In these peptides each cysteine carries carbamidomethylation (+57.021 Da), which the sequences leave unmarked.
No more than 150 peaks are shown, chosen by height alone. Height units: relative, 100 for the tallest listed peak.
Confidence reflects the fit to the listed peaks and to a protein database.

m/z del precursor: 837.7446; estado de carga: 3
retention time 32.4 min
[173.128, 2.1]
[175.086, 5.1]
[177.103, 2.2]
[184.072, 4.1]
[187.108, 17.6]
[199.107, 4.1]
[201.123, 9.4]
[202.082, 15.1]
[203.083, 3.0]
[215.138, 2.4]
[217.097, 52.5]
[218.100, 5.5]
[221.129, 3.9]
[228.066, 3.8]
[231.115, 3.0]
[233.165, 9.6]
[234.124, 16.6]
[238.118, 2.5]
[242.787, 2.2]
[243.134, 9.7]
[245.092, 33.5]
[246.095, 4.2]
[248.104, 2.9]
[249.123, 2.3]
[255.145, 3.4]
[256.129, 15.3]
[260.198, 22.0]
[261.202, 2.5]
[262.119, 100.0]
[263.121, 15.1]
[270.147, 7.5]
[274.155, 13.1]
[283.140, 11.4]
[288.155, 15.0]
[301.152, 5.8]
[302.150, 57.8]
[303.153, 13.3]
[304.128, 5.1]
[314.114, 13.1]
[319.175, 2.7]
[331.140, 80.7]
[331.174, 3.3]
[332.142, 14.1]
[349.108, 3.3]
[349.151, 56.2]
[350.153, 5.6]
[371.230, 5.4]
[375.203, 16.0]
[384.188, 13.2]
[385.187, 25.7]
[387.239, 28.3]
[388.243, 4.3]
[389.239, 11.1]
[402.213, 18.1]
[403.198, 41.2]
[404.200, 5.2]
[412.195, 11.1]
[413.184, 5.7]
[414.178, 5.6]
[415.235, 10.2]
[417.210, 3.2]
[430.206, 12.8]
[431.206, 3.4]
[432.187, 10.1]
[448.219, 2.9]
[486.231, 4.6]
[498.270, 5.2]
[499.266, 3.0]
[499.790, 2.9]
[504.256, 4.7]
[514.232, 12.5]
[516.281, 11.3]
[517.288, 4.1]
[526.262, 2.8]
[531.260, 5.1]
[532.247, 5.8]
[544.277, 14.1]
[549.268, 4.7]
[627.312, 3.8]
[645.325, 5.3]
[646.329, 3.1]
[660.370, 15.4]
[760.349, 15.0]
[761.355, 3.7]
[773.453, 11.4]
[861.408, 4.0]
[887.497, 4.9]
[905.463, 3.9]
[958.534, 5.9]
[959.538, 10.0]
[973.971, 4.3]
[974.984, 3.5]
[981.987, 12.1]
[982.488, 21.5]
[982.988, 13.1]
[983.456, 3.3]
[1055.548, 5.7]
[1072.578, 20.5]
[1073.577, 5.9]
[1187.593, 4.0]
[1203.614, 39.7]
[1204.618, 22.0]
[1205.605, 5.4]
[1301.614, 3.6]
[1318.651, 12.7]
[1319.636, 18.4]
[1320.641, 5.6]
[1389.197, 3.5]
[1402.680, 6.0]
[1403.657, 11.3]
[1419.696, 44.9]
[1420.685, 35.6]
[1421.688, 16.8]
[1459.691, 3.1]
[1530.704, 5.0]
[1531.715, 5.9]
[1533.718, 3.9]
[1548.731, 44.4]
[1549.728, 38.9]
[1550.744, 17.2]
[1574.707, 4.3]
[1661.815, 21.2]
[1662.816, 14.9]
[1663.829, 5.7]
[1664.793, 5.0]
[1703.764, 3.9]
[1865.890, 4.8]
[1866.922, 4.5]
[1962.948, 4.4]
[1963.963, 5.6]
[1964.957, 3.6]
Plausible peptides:
  FNSVTPGFIETDMNANLK(+27.99)DELK (prob. 55%)
Precursor neutral mass: 2510.212 Da
What each peak is: 262.119 [b2] | 331.140 [b3-H2O] | 302.150 [internal PGF] | 349.151 [b3] | 1419.696 [y12] | 1548.731 [y13] | 403.198 [internal TPGF] | 1203.614 [y10] | 1549.728 [y13 isotope] | 245.092 [b2-NH3] | 1204.618 [y10 isotope] | 260.198 [y2] | 982.488 [y17 2+ isotope] | 1661.815 [y14] | 1072.578 [y9] | 187.108 [internal SV] | 1550.744 [y13 2nd isotope] | 234.124 [a2] | 660.370 [y5] | 256.129 [internal TPG] | 202.082 [internal NS] | 263.121 [b2 isotope] | 288.155 [internal SVT] | 1662.816 [y14 isotope] | 544.277 [internal PGFIE] | 332.142 [b3-H2O isotope] | 303.153 [internal PGF isotope] | 982.988 [y17 2+ 2nd isotope] | 430.206 [b4-H2O] | 1318.651 [y11] | 981.987 [y17 2+] | 283.140 [internal NSV-H2O] | 773.453 [y6] | 389.239 [y3] | 415.235 [internal PGFI] | 243.134 [internal IE] | 201.123 [internal VT] | 270.147 [internal SVT-H2O] | 1402.680 [y12-NH3] | 958.534 [y8] | 1073.577 [y9 isotope] | 1531.715 [y13-NH3] | 301.152 [internal NSV] | 532.247 [b5-NH3] | 1663.829 [y14 2nd isotope] | 1055.548 [y9-NH3] | 350.153 [b3 isotope] | 1963.963 [y17 isotope] | 371.230 [y3-H2O] | 645.325 [internal PGFIET] | 404.200 [internal TPGF isotope] | 531.260 [b5-H2O] | 1530.704 [y13-H2O] | 887.497 [y7] | 1865.890 [y16] | 549.268 [b5] | 1962.948 [y17] | 246.095 [b2-NH3 isotope] | 199.107 [internal TP] | 184.072 [internal NS-H2O] | 1301.614 [y11-NH3] | 1964.957 [y17 2nd isotope] | 431.206 [b4-H2O isotope] | 646.329 [internal PGFIET isotope] | 448.219 [b4] | 238.118 [internal TPG-H2O] | 261.202 [y2 isotope] | 215.138 [internal IE-CO] | 173.128 [internal VT-CO]

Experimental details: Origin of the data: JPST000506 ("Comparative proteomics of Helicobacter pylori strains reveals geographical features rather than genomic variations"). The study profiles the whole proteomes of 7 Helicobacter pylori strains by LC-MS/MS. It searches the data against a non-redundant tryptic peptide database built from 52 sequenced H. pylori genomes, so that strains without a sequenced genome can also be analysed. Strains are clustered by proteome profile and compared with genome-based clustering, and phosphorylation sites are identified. Recorded for this sample: organism: Helicobacter pylori. Cleavage enzyme: trypsin.